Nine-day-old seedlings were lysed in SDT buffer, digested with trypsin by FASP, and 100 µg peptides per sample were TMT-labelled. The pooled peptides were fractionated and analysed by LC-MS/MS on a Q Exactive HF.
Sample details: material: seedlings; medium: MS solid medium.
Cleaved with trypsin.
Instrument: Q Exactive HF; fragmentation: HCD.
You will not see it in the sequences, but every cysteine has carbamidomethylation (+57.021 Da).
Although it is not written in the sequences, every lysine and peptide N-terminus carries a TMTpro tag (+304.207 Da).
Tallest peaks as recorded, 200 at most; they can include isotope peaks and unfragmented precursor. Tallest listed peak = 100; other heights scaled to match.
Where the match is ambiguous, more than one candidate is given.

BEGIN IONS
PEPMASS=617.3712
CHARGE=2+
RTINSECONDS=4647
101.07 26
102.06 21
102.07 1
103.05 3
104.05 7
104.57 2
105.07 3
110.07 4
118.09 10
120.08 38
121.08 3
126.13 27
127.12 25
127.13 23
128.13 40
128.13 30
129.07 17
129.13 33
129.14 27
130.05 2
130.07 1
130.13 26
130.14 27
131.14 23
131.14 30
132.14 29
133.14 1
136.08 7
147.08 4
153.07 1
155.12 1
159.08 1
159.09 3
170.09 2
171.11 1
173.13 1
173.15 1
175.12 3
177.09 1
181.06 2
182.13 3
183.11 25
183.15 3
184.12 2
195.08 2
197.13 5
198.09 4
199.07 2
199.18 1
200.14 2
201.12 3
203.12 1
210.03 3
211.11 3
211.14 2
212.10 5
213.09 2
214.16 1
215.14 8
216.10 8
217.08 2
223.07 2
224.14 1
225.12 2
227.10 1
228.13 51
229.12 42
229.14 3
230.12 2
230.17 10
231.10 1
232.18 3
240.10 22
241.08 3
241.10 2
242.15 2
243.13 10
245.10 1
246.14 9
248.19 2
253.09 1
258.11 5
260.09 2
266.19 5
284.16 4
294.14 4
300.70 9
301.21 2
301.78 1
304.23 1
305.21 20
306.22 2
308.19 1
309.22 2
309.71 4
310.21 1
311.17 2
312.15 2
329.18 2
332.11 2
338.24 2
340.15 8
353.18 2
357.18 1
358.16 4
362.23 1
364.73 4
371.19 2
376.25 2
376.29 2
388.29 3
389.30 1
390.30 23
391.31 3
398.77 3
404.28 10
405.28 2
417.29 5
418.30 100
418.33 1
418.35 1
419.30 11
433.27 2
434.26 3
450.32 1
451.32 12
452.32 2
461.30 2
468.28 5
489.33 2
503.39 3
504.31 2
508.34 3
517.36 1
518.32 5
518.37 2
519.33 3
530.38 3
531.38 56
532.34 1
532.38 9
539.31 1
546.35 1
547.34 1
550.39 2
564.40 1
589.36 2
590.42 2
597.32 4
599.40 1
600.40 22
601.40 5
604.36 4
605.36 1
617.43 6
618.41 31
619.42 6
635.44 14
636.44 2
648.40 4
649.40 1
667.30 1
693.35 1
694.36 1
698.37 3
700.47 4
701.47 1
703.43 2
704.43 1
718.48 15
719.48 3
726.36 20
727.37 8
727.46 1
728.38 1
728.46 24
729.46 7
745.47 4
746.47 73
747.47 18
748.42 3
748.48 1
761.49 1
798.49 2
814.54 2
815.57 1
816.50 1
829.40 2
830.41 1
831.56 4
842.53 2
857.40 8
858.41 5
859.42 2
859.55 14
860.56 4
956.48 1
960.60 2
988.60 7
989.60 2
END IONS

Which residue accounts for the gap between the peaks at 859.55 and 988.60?
For a gap of 129.05, the match is glutamate (E), with residue mass 129.04.

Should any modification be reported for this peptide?
No, there is none to report.

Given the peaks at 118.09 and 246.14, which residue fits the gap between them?
That is a gap of 128.05, so it matches glutamine (Q) (residue mass 128.06).

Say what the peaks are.
y1 +V 118.09, y2 +Q 246.14, b1 +I 418.30, b2 +I 531.38, b4 +SQ 746.47, b5 +L 859.55, b6 +E 988.60, y2-H2O 228.13, y2-NH3 229.12, y3-H2O 357.18, y3-NH3 358.16, b3-H2O 600.40, b4-H2O 728.46, b5-NH3 842.53, a1 390.30, a2 503.39, a3 590.42, a4 718.48, a5 831.56, a6 960.60, internal IS-CO 173.13, internal IS-H2O 183.11, internal SQ-H2O 198.09, internal IS 201.12, internal QL-CO 214.16, internal LE-CO 215.14, internal SQ 216.10, internal LE-H2O 225.12, internal EQ-H2O 240.10, internal QL 242.15, internal LE 243.13, internal EQ 258.11, internal ISQ-H2O 311.17, internal ISQ 329.18, internal QLE-H2O 353.18, internal QLE 371.19, imm(Q) 101.07, imm(E) 102.06, intact tag 305.21, reporter ion 126.13, reporter ion 127.12, reporter ion 127.13, reporter ion 128.13, reporter ion 128.13, reporter ion 129.13, reporter ion 129.14, reporter ion 130.13, reporter ion 130.14, reporter ion 131.14, reporter ion 131.14, reporter ion 132.14, reporter ion 133.14, imm(Q)+i 102.07, internal IS-H2O+i 184.12, y2-H2O+i 229.14, y2-NH3+i 230.12, internal EQ-H2O+i 241.10, intact tag+i 306.22, a1+i 391.31, b1+i 419.30, b2+i 532.38, b3-H2O+i 601.40, a4+i 719.48, b4-H2O+i 729.46, b4+i 747.47, b4+2i 748.48, b5+i 860.56, b6+i 989.60

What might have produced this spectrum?
IISQLEQV (confidence 98%)

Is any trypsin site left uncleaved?
Missed cleavages: none.

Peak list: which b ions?
b1, b2, b4, b5 and b6.

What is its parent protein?
Acetylornithine deacetylase (At4g17830, Q9C5C4), residues 433 to 440 (shared; other genes: 2).

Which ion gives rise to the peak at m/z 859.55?
Peak m/z 859.55 -> b5: the first 5 residues (IISQL), charge 1+.